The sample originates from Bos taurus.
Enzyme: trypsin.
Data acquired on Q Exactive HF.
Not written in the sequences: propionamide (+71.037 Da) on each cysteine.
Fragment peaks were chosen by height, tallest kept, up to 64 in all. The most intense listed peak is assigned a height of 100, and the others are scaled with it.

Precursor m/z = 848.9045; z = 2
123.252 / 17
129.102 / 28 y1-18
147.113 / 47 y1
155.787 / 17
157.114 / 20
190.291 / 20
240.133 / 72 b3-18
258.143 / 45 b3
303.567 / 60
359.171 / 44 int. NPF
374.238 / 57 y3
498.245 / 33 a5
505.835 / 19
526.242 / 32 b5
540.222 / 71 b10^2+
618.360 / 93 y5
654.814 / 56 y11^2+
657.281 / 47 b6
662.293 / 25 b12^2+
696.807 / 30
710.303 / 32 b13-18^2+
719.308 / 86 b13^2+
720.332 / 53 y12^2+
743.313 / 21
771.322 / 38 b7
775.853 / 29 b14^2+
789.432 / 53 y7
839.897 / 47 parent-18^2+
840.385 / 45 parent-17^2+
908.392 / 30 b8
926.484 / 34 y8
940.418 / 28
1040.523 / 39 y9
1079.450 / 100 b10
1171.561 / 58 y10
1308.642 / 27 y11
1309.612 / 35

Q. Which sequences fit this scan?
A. GTVMHMNHGNPFNLK (almost certain, 99%)

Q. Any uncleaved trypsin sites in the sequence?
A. Zero.

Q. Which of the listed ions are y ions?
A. y1, y3, y5, y7, y8, y9, y10, y11 and y12.

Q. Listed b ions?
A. b3, b5, b6, b7, b8, b10, b12, b13 and b14.